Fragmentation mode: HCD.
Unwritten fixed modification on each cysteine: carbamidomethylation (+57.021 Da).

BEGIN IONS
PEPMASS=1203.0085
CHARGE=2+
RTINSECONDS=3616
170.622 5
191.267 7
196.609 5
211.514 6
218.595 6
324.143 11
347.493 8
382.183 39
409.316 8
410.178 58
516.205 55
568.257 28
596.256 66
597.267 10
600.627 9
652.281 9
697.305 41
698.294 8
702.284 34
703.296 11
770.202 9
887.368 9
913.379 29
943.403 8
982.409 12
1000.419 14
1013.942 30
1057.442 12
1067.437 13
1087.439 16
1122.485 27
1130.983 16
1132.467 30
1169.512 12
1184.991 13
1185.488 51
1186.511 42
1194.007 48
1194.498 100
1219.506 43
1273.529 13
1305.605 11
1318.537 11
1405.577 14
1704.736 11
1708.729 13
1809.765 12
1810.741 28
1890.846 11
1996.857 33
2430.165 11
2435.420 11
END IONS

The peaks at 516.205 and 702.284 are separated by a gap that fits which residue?
Gap: 186.079 | Match: tryptophan (W) | Residue mass: 186.079

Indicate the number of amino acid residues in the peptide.
Its length is 24 residues.

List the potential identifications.
GSAGHWTSESSVSGSTGQWHSESG
Certainty: confident

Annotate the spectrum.
324.14 -> internal-HW | 382.18 -> a5 | 410.18 -> b5 | 516.21 -> y5 | 596.26 -> b6 | 697.31 -> b7 | 702.28 -> y6 | 703.30 -> y14(2+) | 887.37 -> y8 | 913.38 -> b9 | 982.41 -> b10-H2O | 1000.42 -> b10 | 1013.94 -> b20(2+) | 1057.44 -> b21(2+) | 1087.44 -> b11 | 1122.49 -> y22-NH3(2+) | 1130.98 -> y22(2+) | 1132.47 -> y11 | 1186.51 -> b12 | 1194.01 -> parent-H2O(2+) | 1194.50 -> parent-NH3(2+) | 1219.51 -> y12 | 1273.53 -> b13 | 1405.58 -> y14 | 1708.73 -> y17 | 1809.77 -> y18

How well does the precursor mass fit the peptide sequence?
m/z calculated: 1203.0049. Resulting error: +3.0 ppm.

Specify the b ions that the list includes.
b5, b6, b7, b9, b10, b11, b12, b13, b20 and b21.

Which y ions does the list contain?
y5, y6, y8, y11, y12, y14, y17, y18 and y22.